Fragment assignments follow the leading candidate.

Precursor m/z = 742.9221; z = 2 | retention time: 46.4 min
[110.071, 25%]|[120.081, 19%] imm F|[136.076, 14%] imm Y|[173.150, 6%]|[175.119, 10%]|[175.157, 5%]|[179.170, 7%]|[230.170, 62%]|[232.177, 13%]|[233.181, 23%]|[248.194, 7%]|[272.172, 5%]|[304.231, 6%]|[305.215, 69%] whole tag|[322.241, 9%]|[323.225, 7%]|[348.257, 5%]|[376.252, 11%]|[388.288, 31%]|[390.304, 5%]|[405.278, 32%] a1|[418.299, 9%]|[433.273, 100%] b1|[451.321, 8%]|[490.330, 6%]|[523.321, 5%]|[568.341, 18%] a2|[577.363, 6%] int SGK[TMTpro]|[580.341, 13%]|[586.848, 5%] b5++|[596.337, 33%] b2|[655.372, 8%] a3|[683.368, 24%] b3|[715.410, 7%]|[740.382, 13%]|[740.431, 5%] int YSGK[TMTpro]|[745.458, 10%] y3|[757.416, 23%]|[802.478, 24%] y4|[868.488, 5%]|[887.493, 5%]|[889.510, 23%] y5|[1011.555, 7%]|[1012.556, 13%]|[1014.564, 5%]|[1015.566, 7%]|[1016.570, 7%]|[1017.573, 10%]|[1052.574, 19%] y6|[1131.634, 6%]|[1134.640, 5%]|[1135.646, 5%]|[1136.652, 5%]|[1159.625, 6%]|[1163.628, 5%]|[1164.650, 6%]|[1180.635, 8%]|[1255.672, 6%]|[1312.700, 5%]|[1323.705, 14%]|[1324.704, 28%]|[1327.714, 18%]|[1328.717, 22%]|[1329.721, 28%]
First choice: [TMTpro]-QYSGK[TMTpro]FF (95%)
PTMs: a TMTpro tag on the N-terminus and a TMTpro tag on K5
Chemical formula: C59[13C]14H107N11[15N]4O17
Theoretical neutral mass: 1483.8320 Da
Error: -1.6 ppm
Matched intensity: 43%
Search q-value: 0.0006
Organism: Homo sapiens
Stretches of unproven order: none

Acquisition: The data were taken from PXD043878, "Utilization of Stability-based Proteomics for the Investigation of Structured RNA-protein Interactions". Species: Homo sapiens. The protein sample was treated with trypsin for digestion. MS instrument: Orbitrap Exploris 480 | fragmentation: HCD.